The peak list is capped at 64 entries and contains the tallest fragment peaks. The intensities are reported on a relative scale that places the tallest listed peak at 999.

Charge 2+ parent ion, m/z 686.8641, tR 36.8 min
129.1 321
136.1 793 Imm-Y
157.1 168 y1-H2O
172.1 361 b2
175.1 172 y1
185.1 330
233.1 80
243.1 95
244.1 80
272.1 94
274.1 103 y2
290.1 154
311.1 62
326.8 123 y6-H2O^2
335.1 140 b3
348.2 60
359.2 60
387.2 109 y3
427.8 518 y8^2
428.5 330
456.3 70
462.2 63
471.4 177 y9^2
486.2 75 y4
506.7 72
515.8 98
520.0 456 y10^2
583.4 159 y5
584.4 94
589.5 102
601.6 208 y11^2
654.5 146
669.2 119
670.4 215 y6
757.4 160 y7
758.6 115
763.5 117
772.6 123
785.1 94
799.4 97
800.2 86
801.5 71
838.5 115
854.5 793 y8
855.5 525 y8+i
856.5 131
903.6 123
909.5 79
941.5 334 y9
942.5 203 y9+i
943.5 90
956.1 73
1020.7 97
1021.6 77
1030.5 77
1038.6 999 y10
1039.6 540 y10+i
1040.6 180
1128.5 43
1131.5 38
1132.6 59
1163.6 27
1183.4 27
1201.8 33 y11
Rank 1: GNYPSPSSPVIVR
ID confidence: confident, 99%
Calculated mass: 1371.7147 Da
Mass error: -0.7 ppm
Intensity explained: 63%
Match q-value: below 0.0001
From protein: Unconventional myosin-IXa (Myo9a, Q8C170)
Observed mass: 1371.714 Da
Order not shown by the fragments: G1-N2

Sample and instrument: The origin of the sample is Mus musculus. The study examines the order of chromatin and transcription changes during X chromosome loss of activity, induced by doxycycline-driven Xist expression in female mouse embryonic stem cells. To find HDAC3 interaction partners, anti-FLAG immunoprecipitations from endogenously 3xFLAG-tagged HDAC3 cells were compared with untagged parental cells by label-free mass spectrometry, in five replicates each. Experimental condition: strain: TX1072 female embryonic stem cell line or derived clone; material: embryonic stem cell nuclear extract; extract: anti-FLAG immunoprecipitation, on-bead digest. The protease here was trypsin. Mass spectrometer Orbitrap Fusion, fragmentation HCD. Fragment masses are of low resolution, good to about 0.5 m/z.